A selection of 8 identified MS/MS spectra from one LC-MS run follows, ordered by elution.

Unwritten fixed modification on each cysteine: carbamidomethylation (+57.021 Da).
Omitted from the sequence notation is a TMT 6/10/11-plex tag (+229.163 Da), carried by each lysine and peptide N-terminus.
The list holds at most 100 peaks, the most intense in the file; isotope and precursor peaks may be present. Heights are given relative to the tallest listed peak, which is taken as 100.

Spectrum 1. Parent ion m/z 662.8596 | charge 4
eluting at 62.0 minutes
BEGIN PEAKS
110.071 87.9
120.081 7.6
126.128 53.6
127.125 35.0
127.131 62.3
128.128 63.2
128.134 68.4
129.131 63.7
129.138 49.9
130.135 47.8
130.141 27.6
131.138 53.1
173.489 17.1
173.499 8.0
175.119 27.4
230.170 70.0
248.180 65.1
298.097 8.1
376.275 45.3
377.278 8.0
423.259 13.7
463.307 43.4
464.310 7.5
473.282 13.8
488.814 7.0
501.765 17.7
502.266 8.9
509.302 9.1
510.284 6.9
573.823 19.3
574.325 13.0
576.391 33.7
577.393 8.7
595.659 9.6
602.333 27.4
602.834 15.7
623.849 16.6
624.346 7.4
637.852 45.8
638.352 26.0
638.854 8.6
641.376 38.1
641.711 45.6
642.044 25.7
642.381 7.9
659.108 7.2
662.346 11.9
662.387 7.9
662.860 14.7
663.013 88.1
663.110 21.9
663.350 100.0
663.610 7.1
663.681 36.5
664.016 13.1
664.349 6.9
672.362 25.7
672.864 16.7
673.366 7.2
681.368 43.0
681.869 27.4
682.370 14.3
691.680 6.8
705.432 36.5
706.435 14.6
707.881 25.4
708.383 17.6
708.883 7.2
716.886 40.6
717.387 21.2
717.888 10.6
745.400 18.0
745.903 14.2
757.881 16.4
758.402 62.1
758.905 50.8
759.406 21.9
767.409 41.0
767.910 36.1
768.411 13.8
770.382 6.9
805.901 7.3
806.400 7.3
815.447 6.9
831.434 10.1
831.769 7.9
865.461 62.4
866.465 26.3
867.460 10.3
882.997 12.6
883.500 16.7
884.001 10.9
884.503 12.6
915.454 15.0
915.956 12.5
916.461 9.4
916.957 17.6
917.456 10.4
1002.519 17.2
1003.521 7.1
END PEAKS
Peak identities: 376.275 = y1 +K, 463.307 = y2 +S, 576.391 = y3 +L, 705.432 = y4 +E, 865.461 = y5 +C, 1002.519 = y6 +H, 501.765 = y6++, 423.259 = b3++ +KEE, 509.302 = b5++ +AT, 573.823 = b6++ +E, 602.333 = b7++ +G, 637.852 = b8++ +A, 681.368 = b9++ +S, 716.886 = b10++ +A, 767.409 = b11++ +T, 691.680 = b15+++, 672.362 = b9-H2O++, 707.881 = b10-H2O++, 758.402 = b11-H2O++, 662.860 = parent++++, 298.097 = int(HC), 110.071 = imm(H), 230.170 = cleaved tag, 126.128 = reporter ion, 127.125 = reporter ion, 127.131 = reporter ion, 128.128 = reporter ion, 128.134 = reporter ion, 129.131 = reporter ion, 129.138 = reporter ion, 130.135 = reporter ion, 130.141 = reporter ion, 131.138 = reporter ion, 377.278 = y1 isotope, 464.310 = y2 isotope, 502.266 = y6++ isotope, 574.325 = b6++ isotope, 577.393 = y3 isotope, 602.834 = b7++ isotope, 638.352 = b8++ isotope, 638.854 = b8++ 2nd isotope, 663.110 = parent++++ isotope, 672.864 = b9-H2O++ isotope, 673.366 = b9-H2O++ 2nd isotope, 681.869 = b9++ isotope, 682.370 = b9++ 2nd isotope, 706.435 = y4 isotope, 708.383 = b10-H2O++ isotope, 708.883 = b10-H2O++ 2nd isotope, 717.387 = b10++ isotope, 717.888 = b10++ 2nd isotope, 758.905 = b11-H2O++ isotope, 759.406 = b11-H2O++ 2nd isotope, 767.910 = b11++ isotope, 768.411 = b11++ 2nd isotope, 866.465 = y5 isotope, 1003.521 = y6 isotope
Candidate peptides:
1. KEEATEGASATLHCELSK, 99%
Measured neutral mass: 2647.409 Da

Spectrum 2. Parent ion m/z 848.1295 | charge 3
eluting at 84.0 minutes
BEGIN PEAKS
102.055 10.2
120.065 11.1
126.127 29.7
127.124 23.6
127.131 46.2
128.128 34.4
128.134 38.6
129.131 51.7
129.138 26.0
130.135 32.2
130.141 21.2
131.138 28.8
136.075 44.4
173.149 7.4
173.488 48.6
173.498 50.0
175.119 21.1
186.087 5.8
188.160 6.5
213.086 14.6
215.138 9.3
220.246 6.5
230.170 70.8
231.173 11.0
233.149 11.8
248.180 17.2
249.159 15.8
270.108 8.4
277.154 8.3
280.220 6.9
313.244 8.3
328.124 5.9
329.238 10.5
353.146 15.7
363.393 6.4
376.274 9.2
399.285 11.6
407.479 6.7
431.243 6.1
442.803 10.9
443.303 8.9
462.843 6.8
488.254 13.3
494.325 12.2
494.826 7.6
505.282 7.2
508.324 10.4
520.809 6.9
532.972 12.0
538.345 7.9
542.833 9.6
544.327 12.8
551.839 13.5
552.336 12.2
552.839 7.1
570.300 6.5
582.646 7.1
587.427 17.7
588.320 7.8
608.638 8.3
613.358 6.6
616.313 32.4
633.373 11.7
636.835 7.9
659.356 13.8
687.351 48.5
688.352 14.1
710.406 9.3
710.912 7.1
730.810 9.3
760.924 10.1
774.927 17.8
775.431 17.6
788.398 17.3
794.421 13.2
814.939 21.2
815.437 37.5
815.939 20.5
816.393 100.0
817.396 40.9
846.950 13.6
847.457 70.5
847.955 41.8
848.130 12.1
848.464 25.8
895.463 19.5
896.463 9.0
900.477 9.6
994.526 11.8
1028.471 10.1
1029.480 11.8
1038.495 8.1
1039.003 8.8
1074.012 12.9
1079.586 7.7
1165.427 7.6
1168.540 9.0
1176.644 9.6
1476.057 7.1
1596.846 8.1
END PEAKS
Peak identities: 175.119 = y1 +R, 277.154 = y5++, 794.421 = y8 +GSP, 895.463 = y9 +T, 994.526 = y10 +V, 587.427 = b1 +K, 399.285 = b3++ +PI, 442.803 = b4++ +S, 508.324 = b5++ +M, 551.839 = b6++ +S, 710.406 = b9++ +PYG, 774.927 = b10++ +E, 542.833 = b6-H2O++, 848.130 = parent+++, 102.055 = imm(E), 136.075 = imm(Y), 230.170 = cleaved tag, 126.127 = reporter ion, 127.124 = reporter ion, 127.131 = reporter ion, 128.128 = reporter ion, 128.134 = reporter ion, 129.131 = reporter ion, 129.138 = reporter ion, 130.135 = reporter ion, 130.141 = reporter ion, 131.138 = reporter ion, 231.173 = cleaved tag isotope, 443.303 = b4++ isotope, 552.336 = b6++ isotope, 552.839 = b6++ 2nd isotope, 710.912 = b9++ isotope, 775.431 = b10++ isotope, 848.464 = parent+++ isotope, 896.463 = y9 isotope
Candidate peptides:
1. KPISMSPYGEVTGSPSPPPR, 99%
Measured neutral mass: 2541.367 Da

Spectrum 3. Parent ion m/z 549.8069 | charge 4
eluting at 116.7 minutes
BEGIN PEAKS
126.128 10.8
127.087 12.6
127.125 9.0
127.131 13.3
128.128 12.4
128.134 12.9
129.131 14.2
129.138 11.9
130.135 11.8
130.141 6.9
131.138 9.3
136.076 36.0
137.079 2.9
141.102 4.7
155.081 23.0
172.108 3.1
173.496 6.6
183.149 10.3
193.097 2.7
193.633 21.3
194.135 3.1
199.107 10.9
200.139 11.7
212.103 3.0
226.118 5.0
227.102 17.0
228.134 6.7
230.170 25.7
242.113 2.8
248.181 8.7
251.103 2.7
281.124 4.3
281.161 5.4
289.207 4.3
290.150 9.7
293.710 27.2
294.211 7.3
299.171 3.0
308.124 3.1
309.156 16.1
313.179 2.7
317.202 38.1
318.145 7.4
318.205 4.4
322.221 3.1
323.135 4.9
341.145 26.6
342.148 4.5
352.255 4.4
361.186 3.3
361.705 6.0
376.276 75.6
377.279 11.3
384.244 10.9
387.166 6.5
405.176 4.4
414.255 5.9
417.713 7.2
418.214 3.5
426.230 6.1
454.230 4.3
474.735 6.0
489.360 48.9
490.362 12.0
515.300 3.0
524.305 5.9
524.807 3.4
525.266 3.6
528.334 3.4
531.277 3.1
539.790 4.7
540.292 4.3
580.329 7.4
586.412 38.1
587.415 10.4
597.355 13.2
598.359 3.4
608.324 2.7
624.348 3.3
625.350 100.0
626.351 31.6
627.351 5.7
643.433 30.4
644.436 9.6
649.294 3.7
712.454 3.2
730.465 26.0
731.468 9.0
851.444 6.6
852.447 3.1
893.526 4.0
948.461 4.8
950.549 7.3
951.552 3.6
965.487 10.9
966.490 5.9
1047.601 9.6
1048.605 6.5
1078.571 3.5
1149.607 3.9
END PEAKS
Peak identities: 376.276 = y1 +K, 489.360 = y2 +L, 586.412 = y3 +P, 293.710 = y3++, 643.433 = y4 +G, 322.221 = y4++, 730.465 = y5 +S, 893.526 = y6 +Y, 950.549 = y7 +G, 1047.601 = y8 +P, 524.305 = y8++, 317.202 = b1 +S, 414.255 = b2 +P, 625.350 = b4 +PN, 851.444 = b6 +PE, 965.487 = b7 +N, 1078.571 = b8 +I, 1149.607 = b9 +A, 712.454 = y5-H2O, 515.300 = y8-H2O++, 608.324 = b4-NH3, 948.461 = b7-NH3, 289.207 = a1, 597.355 = a4, 127.087 = int(PG-CO), 155.081 = int(PG), 199.107 = int(PE-CO), 200.139 = int(NI-CO), 212.103 = int(PN), 226.118 = int(APG), 227.102 = int(PE), 228.134 = int(NI), 242.113 = int(SGP), 251.103 = int(YS), 299.171 = int(NIA), 308.124 = int(GYS), 309.156 = int(PPN), 318.145 = int(PGY), 323.135 = int(NPE-H2O), 341.145 = int(NPE), 405.176 = int(PGYS), 454.230 = int(PENI), 525.266 = int(PENIA), 649.294 = int(PPNPEN), 136.076 = imm(Y), 230.170 = cleaved tag, 126.128 = reporter ion, 127.125 = reporter ion, 127.131 = reporter ion, 128.128 = reporter ion, 128.134 = reporter ion, 129.131 = reporter ion, 129.138 = reporter ion, 130.135 = reporter ion, 130.141 = reporter ion, 131.138 = reporter ion, 137.079 = imm(Y) isotope, 294.211 = y3++ isotope, 318.205 = b1 isotope, 342.148 = int(NPE) isotope, 377.279 = y1 isotope, 490.362 = y2 isotope, 524.807 = y8++ isotope, 587.415 = y3 isotope, 598.359 = a4 isotope, 626.351 = b4 isotope, 627.351 = b4 2nd isotope, 644.436 = y4 isotope, 731.468 = y5 isotope, 852.447 = b6 isotope, 951.552 = y7 isotope, 966.490 = b7 isotope, 1048.605 = y8 isotope
Candidate peptides:
1. SPPNPENIAPGYSGPLK, 99%
Measured neutral mass: 2195.198 Da

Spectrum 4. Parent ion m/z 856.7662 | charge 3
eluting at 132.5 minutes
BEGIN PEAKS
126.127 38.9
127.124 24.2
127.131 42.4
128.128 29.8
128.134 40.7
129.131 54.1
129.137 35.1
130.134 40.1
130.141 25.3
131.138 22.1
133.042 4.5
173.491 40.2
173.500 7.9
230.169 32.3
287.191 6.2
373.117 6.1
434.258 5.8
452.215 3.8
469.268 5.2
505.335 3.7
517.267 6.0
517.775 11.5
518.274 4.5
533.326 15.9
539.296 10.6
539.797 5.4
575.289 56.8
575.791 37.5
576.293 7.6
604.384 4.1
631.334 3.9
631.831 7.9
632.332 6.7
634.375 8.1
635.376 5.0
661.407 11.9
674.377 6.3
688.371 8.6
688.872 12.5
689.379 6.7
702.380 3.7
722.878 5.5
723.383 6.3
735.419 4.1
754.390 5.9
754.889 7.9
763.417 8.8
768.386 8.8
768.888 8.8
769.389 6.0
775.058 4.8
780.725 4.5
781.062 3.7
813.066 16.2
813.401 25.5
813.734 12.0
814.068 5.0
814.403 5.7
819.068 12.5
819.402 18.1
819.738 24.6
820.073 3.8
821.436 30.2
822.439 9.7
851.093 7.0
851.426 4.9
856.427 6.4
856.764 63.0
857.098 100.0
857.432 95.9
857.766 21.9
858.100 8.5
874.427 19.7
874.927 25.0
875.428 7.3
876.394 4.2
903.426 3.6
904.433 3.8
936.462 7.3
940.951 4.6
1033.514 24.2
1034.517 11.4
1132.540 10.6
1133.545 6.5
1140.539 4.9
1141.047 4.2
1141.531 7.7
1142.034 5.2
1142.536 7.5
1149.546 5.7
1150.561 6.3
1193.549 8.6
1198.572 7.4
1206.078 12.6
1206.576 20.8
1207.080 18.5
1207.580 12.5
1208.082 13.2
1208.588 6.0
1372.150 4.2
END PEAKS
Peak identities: 604.384 = y3 +KDI, 661.407 = y4 +G, 821.436 = y5 +C, 936.462 = y6 +D, 1033.514 = y7 +P, 517.267 = y7++, 1193.549 = y8 +C, 287.191 = b1 +G, 434.258 = b2 +F, 533.326 = b3 +V, 634.375 = b4 +T, 763.417 = b5 +E, 517.775 = b7++ +RD, 575.289 = b8++ +D, 631.831 = b9++ +I, 688.371 = b10++ +L, 768.386 = b11++ +C, 874.427 = b13++ +PD, 1132.540 = b8-NH3, 505.335 = a3, 735.419 = a5, 851.093 = parent-NH3+++, 856.764 = parent+++, 373.117 = int(CPD), 133.042 = imm(C(cam)), 230.169 = cleaved tag, 126.127 = reporter ion, 127.124 = reporter ion, 127.131 = reporter ion, 128.128 = reporter ion, 128.134 = reporter ion, 129.131 = reporter ion, 129.137 = reporter ion, 130.134 = reporter ion, 130.141 = reporter ion, 131.138 = reporter ion, 518.274 = b7++ isotope, 575.791 = b8++ isotope, 576.293 = b8++ 2nd isotope, 632.332 = b9++ isotope, 635.376 = b4 isotope, 688.872 = b10++ isotope, 689.379 = b10++ 2nd isotope, 768.888 = b11++ isotope, 769.389 = b11++ 2nd isotope, 822.439 = y5 isotope, 851.426 = parent-NH3+++ isotope, 857.098 = parent+++ isotope, 857.432 = parent+++ 2nd isotope, 857.766 = parent+++ 3rd isotope, 874.927 = b13++ isotope, 875.428 = b13++ 2nd isotope, 1034.517 = y7 isotope, 1133.545 = b8-NH3 isotope
Candidate peptides:
1. GFVTERDDILCPDCGKDI, 99%
Measured neutral mass: 2567.277 Da

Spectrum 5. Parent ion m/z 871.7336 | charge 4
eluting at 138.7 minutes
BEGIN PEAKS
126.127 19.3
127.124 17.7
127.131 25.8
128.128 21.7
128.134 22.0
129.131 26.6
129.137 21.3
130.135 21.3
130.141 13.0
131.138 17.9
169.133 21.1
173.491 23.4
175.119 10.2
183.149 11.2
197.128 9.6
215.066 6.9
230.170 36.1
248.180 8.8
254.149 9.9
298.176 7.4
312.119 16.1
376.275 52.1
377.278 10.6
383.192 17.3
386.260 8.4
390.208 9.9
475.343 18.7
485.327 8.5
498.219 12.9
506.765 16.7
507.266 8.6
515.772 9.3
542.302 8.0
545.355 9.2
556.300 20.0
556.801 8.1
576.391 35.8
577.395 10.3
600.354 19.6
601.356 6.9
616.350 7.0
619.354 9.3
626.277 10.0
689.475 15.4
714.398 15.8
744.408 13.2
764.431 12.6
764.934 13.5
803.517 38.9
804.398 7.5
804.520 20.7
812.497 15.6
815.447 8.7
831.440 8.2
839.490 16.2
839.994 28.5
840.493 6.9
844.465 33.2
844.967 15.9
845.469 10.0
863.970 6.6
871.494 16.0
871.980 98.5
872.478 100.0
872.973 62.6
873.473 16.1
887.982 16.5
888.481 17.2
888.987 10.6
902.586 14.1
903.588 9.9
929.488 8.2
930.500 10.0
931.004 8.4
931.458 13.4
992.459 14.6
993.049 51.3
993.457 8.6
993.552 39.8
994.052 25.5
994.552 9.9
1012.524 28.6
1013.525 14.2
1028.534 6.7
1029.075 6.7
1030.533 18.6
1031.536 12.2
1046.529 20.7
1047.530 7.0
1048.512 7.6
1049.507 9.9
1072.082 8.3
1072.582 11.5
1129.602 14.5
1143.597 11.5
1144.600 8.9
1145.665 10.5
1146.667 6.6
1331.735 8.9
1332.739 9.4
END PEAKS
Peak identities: 376.275 = y1 +K, 619.354 = y3 +EN, 545.355 = y5++ +KI, 844.465 = y10++, 887.982 = y11++ +S, 993.049 = y13++ +PI, 1072.082 = y15++ +SA, 714.398 = b4, 815.447 = b5 +T, 929.488 = b7 +GG, 1030.533 = b8 +T, 1129.602 = b9 +V, 1012.524 = b8-H2O, 298.176 = int(PIS), 230.170 = cleaved tag, 126.127 = reporter ion, 127.124 = reporter ion, 127.131 = reporter ion, 128.128 = reporter ion, 128.134 = reporter ion, 129.131 = reporter ion, 129.137 = reporter ion, 130.135 = reporter ion, 130.141 = reporter ion, 131.138 = reporter ion, 377.278 = y1 isotope, 844.967 = y10++ isotope, 845.469 = y10++ 2nd isotope, 888.481 = y11++ isotope, 888.987 = y11++ 2nd isotope, 993.552 = y13++ isotope, 994.052 = y13++ 2nd isotope, 994.552 = y13++ 3rd isotope, 1013.525 = b8-H2O isotope, 1031.536 = b8 isotope, 1072.582 = y15++ isotope
Candidate peptides:
1. QLNETGGTVLVSAPISPEEQDKIENK, 99%
Measured neutral mass: 3482.905 Da

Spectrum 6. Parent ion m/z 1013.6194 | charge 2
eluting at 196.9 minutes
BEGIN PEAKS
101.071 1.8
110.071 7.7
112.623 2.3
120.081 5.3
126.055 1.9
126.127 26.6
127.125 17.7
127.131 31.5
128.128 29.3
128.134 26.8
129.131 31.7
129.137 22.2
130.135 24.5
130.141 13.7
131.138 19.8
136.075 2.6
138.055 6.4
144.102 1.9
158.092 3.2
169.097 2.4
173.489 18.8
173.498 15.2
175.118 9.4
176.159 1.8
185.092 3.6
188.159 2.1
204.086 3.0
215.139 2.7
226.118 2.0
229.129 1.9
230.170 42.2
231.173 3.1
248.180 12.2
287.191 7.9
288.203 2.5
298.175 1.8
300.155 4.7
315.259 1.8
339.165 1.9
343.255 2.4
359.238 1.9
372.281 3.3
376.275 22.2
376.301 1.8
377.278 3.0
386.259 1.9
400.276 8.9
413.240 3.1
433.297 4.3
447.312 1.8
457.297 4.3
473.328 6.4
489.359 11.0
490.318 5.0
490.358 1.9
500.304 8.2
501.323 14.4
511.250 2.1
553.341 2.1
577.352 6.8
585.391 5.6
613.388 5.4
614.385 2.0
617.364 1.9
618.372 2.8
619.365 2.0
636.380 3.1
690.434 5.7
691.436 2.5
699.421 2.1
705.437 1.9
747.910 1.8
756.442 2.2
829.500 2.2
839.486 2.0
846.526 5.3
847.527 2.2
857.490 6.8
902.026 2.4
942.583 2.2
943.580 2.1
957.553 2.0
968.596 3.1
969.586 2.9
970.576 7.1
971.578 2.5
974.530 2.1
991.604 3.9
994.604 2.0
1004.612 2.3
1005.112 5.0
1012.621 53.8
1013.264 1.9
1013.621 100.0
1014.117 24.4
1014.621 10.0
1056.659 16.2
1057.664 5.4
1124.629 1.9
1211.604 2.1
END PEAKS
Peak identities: 376.275 = y1 +K, 433.297 = y2 +G, 490.318 = y3 +G, 577.352 = y4 +S, 690.434 = y5 +L, 846.526 = y7 +GV, 1056.659 = y9 +PL, 287.191 = b1 +G, 400.276 = b2 +L, 501.323 = b3 +T, 699.421 = b5 +PT, 756.442 = b6 +G, 857.490 = b7 +T, 970.576 = b8 +L, 829.500 = y7-NH3, 942.583 = y8-NH3, 839.486 = b7-H2O, 372.281 = a2, 473.328 = a3, 1004.612 = parent-H2O++, 1005.112 = parent-NH3++, 1013.621 = parent++, 300.155 = int(TPT), 413.240 = int(LTPT), 230.170 = cleaved tag, 126.127 = reporter ion, 127.125 = reporter ion, 127.131 = reporter ion, 128.128 = reporter ion, 128.134 = reporter ion, 129.131 = reporter ion, 129.137 = reporter ion, 130.135 = reporter ion, 130.141 = reporter ion, 131.138 = reporter ion, 231.173 = cleaved tag isotope, 377.278 = y1 isotope, 691.436 = y5 isotope, 847.527 = y7 isotope, 943.580 = y8-NH3 isotope, 971.578 = b8 isotope, 1014.117 = parent++ isotope, 1014.621 = parent++ 2nd isotope, 1057.664 = y9 isotope
Candidate peptides:
1. GLTPTGTLPLGVLSGGK, 99%
Measured neutral mass: 2025.224 Da

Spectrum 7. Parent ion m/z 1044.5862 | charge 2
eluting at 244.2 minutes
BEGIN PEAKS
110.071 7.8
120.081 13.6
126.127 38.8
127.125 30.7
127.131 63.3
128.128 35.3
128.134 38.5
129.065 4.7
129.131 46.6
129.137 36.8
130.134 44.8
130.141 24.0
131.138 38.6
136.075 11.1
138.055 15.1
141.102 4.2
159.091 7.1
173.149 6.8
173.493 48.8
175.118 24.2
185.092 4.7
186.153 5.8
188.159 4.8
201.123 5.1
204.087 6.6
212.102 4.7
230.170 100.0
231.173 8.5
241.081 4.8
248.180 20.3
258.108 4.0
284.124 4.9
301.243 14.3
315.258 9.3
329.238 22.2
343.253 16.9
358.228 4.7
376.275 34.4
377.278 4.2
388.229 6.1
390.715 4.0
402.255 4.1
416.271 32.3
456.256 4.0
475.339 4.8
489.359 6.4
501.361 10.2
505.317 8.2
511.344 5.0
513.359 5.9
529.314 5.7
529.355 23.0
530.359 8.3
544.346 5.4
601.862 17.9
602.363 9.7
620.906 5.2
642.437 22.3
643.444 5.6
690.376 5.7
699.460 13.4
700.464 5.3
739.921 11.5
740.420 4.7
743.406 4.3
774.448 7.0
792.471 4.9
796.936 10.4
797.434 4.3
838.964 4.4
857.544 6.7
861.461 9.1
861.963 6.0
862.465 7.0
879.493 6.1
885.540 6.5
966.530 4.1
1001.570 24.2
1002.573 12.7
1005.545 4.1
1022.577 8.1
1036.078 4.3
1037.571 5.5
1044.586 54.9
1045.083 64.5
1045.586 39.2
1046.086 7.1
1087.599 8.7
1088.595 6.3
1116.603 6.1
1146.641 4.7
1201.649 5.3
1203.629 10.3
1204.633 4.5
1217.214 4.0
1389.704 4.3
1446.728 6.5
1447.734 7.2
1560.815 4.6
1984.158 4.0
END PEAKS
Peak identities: 175.118 = y1 +R, 388.229 = y4 +AAA, 774.448 = y8, 1001.570 = y11 +GGI, 1116.603 = y12 +D, 1203.629 = y13 +S, 1389.704 = y14 +W, 1446.728 = y15 +G, 329.238 = b1 +V, 416.271 = b2 +S, 529.355 = b3 +L, 642.437 = b4 +L, 699.460 = b5 +G, 885.540 = b6 +W, 1087.599 = b8 +SD, 1201.649 = b10 +GG, 511.344 = b3-H2O, 301.243 = a1, 501.361 = a3, 857.544 = a6, 1036.078 = parent-NH3++, 1044.586 = parent++, 159.091 = imm(W), 230.170 = cleaved tag, 126.127 = reporter ion, 127.125 = reporter ion, 127.131 = reporter ion, 128.128 = reporter ion, 128.134 = reporter ion, 129.131 = reporter ion, 129.137 = reporter ion, 130.134 = reporter ion, 130.141 = reporter ion, 131.138 = reporter ion, 231.173 = cleaved tag isotope, 530.359 = b3 isotope, 643.444 = b4 isotope, 700.464 = b5 isotope, 1002.573 = y11 isotope, 1045.083 = parent++ isotope, 1045.586 = parent++ 2nd isotope, 1046.086 = parent++ 3rd isotope, 1088.595 = b8 isotope, 1204.633 = y13 isotope, 1447.734 = y15 isotope
Candidate peptides:
1. VSLLGWSDGGITALTAAAR, 99%
Measured neutral mass: 2087.158 Da

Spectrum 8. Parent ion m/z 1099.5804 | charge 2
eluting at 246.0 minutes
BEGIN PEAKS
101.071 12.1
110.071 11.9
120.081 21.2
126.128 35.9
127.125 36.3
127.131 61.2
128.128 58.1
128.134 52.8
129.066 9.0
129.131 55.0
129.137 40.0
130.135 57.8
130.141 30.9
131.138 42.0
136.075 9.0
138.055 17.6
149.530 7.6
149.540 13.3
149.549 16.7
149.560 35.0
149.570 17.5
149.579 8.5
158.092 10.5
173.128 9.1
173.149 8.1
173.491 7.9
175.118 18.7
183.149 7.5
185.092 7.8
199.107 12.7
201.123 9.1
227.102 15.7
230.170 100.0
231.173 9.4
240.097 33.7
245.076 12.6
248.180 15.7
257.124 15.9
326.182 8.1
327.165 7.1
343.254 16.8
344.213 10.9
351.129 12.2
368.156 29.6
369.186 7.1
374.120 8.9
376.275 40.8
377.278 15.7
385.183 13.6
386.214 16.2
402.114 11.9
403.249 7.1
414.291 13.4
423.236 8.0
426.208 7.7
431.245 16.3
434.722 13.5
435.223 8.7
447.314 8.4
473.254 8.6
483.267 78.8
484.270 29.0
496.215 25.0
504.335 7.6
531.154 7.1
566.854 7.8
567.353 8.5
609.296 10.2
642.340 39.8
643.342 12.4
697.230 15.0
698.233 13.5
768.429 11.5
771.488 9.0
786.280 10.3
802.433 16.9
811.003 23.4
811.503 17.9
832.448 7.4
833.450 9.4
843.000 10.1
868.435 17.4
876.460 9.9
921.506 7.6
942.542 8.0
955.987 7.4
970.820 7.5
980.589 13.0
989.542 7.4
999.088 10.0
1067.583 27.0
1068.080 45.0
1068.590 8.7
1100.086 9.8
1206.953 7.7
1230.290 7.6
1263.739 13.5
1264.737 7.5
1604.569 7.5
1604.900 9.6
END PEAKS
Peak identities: 175.118 = y1 +R, 423.236 = y3 +TF, 876.460 = y8, 989.542 = y9 +L, 343.254 = b1 +L, 414.291 = b2 +A, 802.433 = b5 +MQE, 158.092 = y1-NH3, 1067.583 = parent-CH4SO++, 101.071 = imm(Q), 120.081 = imm(F), 230.170 = cleaved tag, 126.128 = reporter ion, 127.125 = reporter ion, 127.131 = reporter ion, 128.128 = reporter ion, 128.134 = reporter ion, 129.131 = reporter ion, 129.137 = reporter ion, 130.135 = reporter ion, 130.141 = reporter ion, 131.138 = reporter ion, 231.173 = cleaved tag isotope, 1068.080 = parent-CH4SO++ isotope, 1068.590 = parent-CH4SO++ 2nd isotope
Candidate peptides:
1. LAMQEFM[Oxidation]ILPVGAETFR, 90%
Measured neutral mass: 2197.146 Da

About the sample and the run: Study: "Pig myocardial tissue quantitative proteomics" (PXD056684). The sample was obtained from Sus scrofa domesticus. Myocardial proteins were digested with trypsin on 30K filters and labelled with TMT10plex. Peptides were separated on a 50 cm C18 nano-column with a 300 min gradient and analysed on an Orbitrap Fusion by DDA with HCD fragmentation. Sample conditions: strain: Large White; material: myocardial tissue. The protein sample was treated with trypsin for digestion. The mass spectrometer used was Orbitrap Fusion, with HCD as the fragmentation method.